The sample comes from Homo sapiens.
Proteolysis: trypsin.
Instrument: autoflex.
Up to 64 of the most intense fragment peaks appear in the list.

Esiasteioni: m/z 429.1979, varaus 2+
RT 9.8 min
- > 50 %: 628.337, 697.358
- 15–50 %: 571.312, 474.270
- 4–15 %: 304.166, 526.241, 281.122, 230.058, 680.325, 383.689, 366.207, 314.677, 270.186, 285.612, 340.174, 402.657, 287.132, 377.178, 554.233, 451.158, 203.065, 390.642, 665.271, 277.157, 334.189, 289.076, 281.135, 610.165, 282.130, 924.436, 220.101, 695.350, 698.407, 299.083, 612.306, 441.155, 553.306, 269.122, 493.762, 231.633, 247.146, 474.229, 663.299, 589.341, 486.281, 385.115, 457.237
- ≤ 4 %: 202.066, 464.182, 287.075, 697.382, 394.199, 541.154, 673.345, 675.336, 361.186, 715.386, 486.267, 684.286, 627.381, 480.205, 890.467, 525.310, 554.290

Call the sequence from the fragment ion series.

Precursor m/z 429.1979 at 2+ works out to 856.381 Da neutral mass.

From the C-terminus, the y series, with water plus one proton (19.018) as its origin:
y2 304.166: +285.148 = a gap (could be E + R, or V + W, in either order)
y4 474.270: +170.104 = a gap (could be A + V, or G + L/I, in either order)
y5 571.312: +97.042 = P
y6 628.337: +57.025 = G
y7 697.358: +69.021 = S(-18.01)
Delta mass, final y ion to intact peptide (MH+): 160.03 = C(+57.02)

We read the b series from the N-terminus, starting from a proton (1.007):
b2 230.058: +229.051 = a gap (could be D + N, in either order)
b3 287.075: +57.017 = G
b5 441.155: +154.080 = a gap (could be G + P, in either order)
b6 554.233: +113.078 = L/I
The whole peptide (MH+ - H2O) lies 285.14 above the last b ion, matching a gap (could be E + R, or V + W, in either order)

The complement of y 474.270 lies 57.03 from b 441.155: G

Sequence with mass gaps: C(+57.02)S(-18.01)GPGL<285.148>. L stands for leucine or isoleucine, which have the same mass.

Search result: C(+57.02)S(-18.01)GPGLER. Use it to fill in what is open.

285.148 Da is ER, whose residues add up to 285.144.
Calculated mass 856.386 Da; observed 856.381 Da.

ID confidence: 0.90
Peak identities:
202.07  a2
230.06  b2
277.16  y5-H2O++
281.12  internal S(-18.01)GPG
287.08  b3
287.13  y2-NH3
304.17  y2
314.68  y6++
340.17  y7-H2O++
441.16  b5
457.24  y4-NH3
474.27  y4
526.24  a6
553.31  y5-H2O
554.23  b6
554.29  y5-NH3
571.31  y5
628.34  y6
665.27  b7-H2O
680.33  y7-NH3
697.36  y7